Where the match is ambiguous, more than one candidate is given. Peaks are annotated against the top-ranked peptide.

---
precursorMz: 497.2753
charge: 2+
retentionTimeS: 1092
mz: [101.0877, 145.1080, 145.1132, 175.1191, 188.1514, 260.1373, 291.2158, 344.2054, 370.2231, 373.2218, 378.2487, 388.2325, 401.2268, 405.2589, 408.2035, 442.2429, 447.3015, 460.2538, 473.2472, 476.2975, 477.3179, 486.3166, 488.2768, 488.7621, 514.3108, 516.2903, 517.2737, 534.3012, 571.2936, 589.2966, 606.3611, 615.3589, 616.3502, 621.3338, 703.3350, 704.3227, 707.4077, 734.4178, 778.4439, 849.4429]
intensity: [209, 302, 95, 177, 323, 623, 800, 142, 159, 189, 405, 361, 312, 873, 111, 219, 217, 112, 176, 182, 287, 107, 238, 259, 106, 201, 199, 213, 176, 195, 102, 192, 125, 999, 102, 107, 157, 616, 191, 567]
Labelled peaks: {"291.2158": "y1", "534.3012": "y4", "621.3338": "y5", "734.4178": "y6", "260.1373": "b1", "373.2218": "b2", "460.2538": "b3", "703.3350": "b6", "516.2903": "y4-H2O", "517.2737": "y4-NH3", "442.2429": "b3-H2O", "488.2768": "precursor-H2O++", "488.7621": "precursor-NH3++", "145.1080": "intact tag"}
Putative IDs:
1. (itraq4)-DLSDAGK(itraq4) (0.90)
Mods: an iTRAQ 4-plex tag on the N-terminus and an iTRAQ 4-plex tag on K7
Chemical formula: C36[13C]6H72N10[15N]2O15
Theoretical neutral mass: 992.5382 Da
Mass error: -2.2 ppm
Share of listed intensity explained: 46%
Cleavages seen: 4 of 6
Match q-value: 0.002
Source protein: IQ motif and SEC7 domain-containing protein 2 (IQSEC2, Q5JU85)
Protein positions: 1146-1152
Protein's organism: Homo sapiens
Neutral mass: 992.536 Da

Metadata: Derived from Homo sapiens. The study examines the proteomic basis of intracranial aneurysm formation, rupture and subsequent cerebral vasospasm. Pooled brain vessel tissue and serum from three patient subgroups with intracranial aneurysm and a control group without cerebrovascular disorder were compared by iTRAQ labelling, with each run holding all four groups. Experimental condition: material: brain vessel tissue; groups in itraq mix: control and three intracranial aneurysm subgroups (pooled). The proteins had been digested by trypsin. Instrument: LTQ Orbitrap (fragmentation by HCD).